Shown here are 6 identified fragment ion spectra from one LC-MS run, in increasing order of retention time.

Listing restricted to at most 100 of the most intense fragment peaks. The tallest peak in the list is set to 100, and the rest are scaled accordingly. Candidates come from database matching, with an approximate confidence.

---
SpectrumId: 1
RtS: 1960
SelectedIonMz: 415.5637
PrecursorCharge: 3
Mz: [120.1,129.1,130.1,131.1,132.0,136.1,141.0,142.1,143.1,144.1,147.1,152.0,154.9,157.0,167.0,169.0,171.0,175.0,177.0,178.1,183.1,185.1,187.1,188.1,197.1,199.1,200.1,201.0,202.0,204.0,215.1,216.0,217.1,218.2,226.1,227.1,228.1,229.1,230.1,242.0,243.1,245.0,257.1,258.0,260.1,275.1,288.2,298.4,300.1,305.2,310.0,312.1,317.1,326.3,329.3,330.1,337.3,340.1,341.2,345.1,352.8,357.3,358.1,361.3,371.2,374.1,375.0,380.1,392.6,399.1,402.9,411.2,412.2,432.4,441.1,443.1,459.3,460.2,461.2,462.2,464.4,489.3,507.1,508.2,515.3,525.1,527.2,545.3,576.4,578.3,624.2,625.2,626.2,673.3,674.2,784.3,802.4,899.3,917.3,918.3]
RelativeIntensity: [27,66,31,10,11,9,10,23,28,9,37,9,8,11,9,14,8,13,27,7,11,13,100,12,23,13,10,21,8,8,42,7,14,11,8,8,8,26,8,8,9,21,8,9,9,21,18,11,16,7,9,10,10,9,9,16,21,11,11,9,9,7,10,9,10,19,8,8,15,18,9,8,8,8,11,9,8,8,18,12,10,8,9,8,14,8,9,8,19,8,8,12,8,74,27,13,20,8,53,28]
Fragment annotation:
| m/z | ion |
|---|---|
| 187.1 | a2 |
| 673.3 | y6 |
| 129.1 | y1-H2O |
| 917.3 | y8 |
| 215.1 | b2 |
| 147.1 | y1 |
| 918.3 | y8 isotope |
| 674.2 | y6 isotope |
| 197.1 | b2-H2O |
| 337.3 | y6++ |
| 275.1 | y2 |
| 802.4 | y7 |
| 374.1 | y3 |
| 459.3 | y8++ |
| 489.3 | y4 |
| 257.1 | y2-H2O |
Hits: {"LTLDEPSDVKK": 0.99}

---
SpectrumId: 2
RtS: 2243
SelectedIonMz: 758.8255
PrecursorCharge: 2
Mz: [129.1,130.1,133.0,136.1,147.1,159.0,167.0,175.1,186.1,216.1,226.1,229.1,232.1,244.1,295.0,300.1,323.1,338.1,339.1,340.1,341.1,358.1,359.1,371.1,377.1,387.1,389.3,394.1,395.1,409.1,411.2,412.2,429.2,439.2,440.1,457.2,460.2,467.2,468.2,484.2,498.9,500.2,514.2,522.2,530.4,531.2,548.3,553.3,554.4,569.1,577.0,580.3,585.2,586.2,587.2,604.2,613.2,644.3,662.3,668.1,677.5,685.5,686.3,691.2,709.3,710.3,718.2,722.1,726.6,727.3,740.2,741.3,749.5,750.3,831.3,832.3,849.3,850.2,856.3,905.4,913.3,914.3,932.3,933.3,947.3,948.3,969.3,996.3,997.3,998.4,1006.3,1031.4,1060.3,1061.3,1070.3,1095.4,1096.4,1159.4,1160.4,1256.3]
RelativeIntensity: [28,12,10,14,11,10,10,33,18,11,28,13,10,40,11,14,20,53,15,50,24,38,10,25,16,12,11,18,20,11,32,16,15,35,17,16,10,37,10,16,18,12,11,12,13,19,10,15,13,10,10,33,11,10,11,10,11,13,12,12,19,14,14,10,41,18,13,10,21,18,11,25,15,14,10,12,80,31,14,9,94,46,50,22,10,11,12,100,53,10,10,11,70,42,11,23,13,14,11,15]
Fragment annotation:
| m/z | ion |
|---|---|
| 913.3 | y7 |
| 1060.3 | y8 |
| 338.1 | y2 |
| 340.1 | b3-H2O |
| 914.3 | y7 isotope |
| 1061.3 | y8 isotope |
| 709.3 | y5 |
| 244.1 | b2 |
| 358.1 | b3 |
| 467.2 | y3 |
| 439.2 | b4-H2O |
| 580.3 | y4 |
| 175.1 | y1 |
| 226.1 | b2-H2O |
| 710.3 | y5 isotope |
| 457.2 | b4 |
| 429.2 | a4 |
| 1159.4 | y9 |
| 136.1 | Imm-Y |
| 856.3 | y6 |
| 216.1 | a2 |
| 1160.4 | y9 isotope |
| 587.2 | b5-NH3 |
| 604.2 | b5 |
| 359.1 | b3 isotope |
| 468.2 | y3 isotope |
Hits: {"ENNVM[+15.9949]GM[+15.9949]ELEYR": 0.99}

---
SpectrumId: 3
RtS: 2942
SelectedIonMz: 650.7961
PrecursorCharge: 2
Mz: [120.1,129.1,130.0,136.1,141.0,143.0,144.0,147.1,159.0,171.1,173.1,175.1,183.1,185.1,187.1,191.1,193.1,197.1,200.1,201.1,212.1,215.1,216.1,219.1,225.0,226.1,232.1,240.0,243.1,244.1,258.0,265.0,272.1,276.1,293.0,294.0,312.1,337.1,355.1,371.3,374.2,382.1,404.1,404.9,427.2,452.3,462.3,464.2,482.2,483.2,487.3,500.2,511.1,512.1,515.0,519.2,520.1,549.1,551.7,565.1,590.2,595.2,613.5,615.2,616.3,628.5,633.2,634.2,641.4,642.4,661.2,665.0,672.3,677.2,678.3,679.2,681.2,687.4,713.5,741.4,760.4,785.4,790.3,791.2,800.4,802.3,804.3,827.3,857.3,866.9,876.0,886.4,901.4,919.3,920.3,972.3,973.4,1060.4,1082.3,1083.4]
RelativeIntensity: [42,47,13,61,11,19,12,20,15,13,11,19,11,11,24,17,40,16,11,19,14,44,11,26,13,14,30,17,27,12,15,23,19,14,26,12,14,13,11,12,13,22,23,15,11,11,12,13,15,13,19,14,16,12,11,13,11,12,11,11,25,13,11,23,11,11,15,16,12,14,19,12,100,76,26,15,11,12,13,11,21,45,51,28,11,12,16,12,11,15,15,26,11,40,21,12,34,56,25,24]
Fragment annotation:
| m/z | ion |
|---|---|
| 677.2 | y7 |
| 136.1 | Imm-Y |
| 790.3 | y8 |
| 919.3 | y9 |
| 232.1 | y2 |
| 791.2 | y8 isotope |
| 678.3 | y7 isotope |
| 219.1 | b2 |
| 1082.3 | y10 |
| 590.2 | y6 |
| 404.1 | y4 |
| 382.1 | b3 |
| 920.3 | y9 isotope |
| 175.1 | y1 |
| 201.1 | b2-H2O |
| 191.1 | a2 |
| 511.1 | b4 |
| 519.2 | y5 |
Hits: {"FAYEISADGDGR": 0.99}

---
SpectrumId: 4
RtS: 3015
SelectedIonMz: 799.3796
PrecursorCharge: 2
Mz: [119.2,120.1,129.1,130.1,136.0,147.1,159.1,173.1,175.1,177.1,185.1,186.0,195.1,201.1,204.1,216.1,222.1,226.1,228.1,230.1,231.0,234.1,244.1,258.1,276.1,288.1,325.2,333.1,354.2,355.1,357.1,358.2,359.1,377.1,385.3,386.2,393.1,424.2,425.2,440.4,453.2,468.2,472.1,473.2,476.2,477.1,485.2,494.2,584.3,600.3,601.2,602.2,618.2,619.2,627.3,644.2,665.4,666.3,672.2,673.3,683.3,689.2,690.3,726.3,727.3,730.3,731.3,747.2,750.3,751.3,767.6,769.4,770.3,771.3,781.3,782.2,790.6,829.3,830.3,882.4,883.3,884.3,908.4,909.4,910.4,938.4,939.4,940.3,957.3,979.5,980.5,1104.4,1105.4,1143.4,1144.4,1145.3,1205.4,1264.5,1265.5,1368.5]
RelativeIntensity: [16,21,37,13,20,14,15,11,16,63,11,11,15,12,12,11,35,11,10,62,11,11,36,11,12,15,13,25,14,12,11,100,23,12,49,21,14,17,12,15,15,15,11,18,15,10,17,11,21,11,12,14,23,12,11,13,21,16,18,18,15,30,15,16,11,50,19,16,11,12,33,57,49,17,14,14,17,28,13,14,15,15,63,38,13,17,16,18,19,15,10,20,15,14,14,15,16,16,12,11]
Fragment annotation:
| m/z | ion |
|---|---|
| 358.2 | y4 |
| 908.4 | b8-NH3 |
| 230.1 | b2 |
| 769.4 | b6 |
| 730.3 | y8 |
| 909.4 | b8-NH3 isotope |
| 129.1 | y1-H2O |
| 244.1 | y3-NH3 |
| 829.3 | y9 |
| 359.1 | y4 isotope |
| 120.1 | Imm-F |
| 584.3 | y6-H2O |
| 1104.4 | y11 |
| 136.0 | Imm-Y |
| 731.3 | y8 isotope |
| 957.3 | y10 |
| 673.3 | y7 |
| 473.2 | y5 |
| 790.6 | prec-H2O++ |
| 1205.4 | y12 |
| 476.2 | b4-H2O |
| 1105.4 | y11 isotope |
| 393.1 | b3 |
| 147.1 | y1 |
| 602.2 | y6 |
| 830.3 | y9 isotope |
| 751.3 | b6-H2O |
| 204.1 | y2 |
| 494.2 | b4 |
| 1368.5 | y13 |
Hits: {"TQYTFQVGAEDPGGK": 0.99}

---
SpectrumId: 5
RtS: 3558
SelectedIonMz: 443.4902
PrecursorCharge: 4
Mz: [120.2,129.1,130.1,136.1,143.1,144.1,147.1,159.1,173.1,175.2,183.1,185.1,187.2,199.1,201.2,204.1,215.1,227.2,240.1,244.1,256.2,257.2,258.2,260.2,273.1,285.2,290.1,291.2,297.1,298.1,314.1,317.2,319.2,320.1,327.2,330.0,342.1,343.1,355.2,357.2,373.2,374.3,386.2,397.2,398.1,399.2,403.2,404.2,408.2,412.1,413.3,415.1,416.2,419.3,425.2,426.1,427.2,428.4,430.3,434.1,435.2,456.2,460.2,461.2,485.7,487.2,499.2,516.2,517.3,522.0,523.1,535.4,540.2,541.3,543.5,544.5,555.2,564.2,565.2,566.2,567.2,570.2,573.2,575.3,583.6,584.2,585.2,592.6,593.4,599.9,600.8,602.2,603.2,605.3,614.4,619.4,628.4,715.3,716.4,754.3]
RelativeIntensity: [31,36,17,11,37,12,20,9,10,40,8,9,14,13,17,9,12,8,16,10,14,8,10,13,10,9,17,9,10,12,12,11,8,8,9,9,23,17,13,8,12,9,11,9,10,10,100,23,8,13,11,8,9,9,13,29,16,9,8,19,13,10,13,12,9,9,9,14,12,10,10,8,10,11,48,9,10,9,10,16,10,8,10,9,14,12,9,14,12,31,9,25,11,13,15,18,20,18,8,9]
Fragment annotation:
| m/z | ion |
|---|---|
| 403.2 | y3 |
| 543.5 | y9++ |
| 175.2 | y1 |
| 599.9 | y10++ |
| 404.2 | y3 isotope |
| 628.4 | b11++ |
| 290.1 | y2 |
| 516.2 | y4 |
| 373.2 | b3 |
| 258.2 | b2 |
| 573.2 | b5 |
Hits: {"EKDAEIDRLNAILDR": 0.99}

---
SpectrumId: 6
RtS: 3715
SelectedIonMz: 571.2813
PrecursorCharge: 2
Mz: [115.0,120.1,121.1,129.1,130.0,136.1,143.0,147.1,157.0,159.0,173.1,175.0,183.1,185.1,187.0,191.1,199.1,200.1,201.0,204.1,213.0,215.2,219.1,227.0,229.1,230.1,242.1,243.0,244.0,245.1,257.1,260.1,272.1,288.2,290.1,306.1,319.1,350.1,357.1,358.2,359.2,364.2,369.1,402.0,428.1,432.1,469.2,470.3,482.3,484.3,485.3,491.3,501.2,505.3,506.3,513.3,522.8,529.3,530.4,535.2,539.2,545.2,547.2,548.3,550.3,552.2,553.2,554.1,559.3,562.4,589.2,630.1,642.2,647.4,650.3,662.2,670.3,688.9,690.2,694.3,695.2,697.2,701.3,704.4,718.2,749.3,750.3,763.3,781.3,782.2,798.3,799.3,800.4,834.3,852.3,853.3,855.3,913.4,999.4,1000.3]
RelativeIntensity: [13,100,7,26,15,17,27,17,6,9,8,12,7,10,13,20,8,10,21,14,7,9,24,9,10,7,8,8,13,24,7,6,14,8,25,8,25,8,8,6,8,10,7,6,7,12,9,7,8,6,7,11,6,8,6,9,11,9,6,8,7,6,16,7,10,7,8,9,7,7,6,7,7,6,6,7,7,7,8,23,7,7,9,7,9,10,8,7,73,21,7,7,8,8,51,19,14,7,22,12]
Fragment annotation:
| m/z | ion |
|---|---|
| 120.1 | Imm-F |
| 781.3 | y7 |
| 852.3 | y8 |
| 143.0 | b2 |
| 129.1 | y1-H2O |
| 319.1 | y3 |
| 290.1 | b3 |
| 694.3 | y6 |
| 999.4 | y9 |
| 782.2 | y7 isotope |
| 853.3 | y8 isotope |
| 147.1 | y1 |
| 547.2 | y5 |
| 272.1 | b3-H2O |
| 204.1 | y2 |
| 187.0 | y2-NH3 |
| 115.0 | a2 |
| 1000.3 | y9 isotope |
| 432.1 | y4 |
| 834.3 | y8-H2O |
| 695.2 | y6 isotope |
| 763.3 | y7-H2O |
| 548.3 | y5 isotope |
Hits: {"AAFASFDIDGK": 0.99}

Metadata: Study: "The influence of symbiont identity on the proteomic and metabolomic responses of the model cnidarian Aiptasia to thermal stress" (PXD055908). In terms of species, the sample is from Exaiptasia diaphana. Conditions of this sample: material: host tissue fraction (symbionts removed). Enzyme used for proteolysis: trypsin. Instrument = Orbitrap Fusion Lumos; fragmentation = HCD. Low-resolution MS/MS; allow 0.5 m/z on fragment masses.